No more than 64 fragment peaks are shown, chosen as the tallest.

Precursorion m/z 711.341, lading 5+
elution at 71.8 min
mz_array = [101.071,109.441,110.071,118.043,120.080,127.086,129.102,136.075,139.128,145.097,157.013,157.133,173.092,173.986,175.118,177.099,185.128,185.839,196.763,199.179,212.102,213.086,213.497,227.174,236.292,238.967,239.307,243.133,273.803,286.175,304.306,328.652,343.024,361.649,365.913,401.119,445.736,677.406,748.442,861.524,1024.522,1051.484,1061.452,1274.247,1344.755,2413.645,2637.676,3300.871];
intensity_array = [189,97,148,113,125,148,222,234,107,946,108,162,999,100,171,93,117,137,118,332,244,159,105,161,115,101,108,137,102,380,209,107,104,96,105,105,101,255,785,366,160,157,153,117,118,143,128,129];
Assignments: y1 +R at 175.12; y5 at 677.41; y6 +A at 748.44; y7 +I at 861.52; y12 at 1344.76; b2 +TA at 173.09; b3 +L at 286.18; a2 at 145.10; int. AL-CO at 157.13; int. AL at 185.13; int. LL-CO at 199.18; int. PD at 213.09; int. LL at 227.17; int. LE at 243.13; imm. Q at 101.07; imm. H at 110.07; imm. F at 120.08
Peptide call: TALLESDEHTC(cam)PTC(cam)HQNDVSPDALIANKFLR [weak]

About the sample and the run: The sample was taken from Homo sapiens. Proteins were cut into peptides with trypsin. Spectra were recorded on LTQ Orbitrap Velos using HCD fragmentation.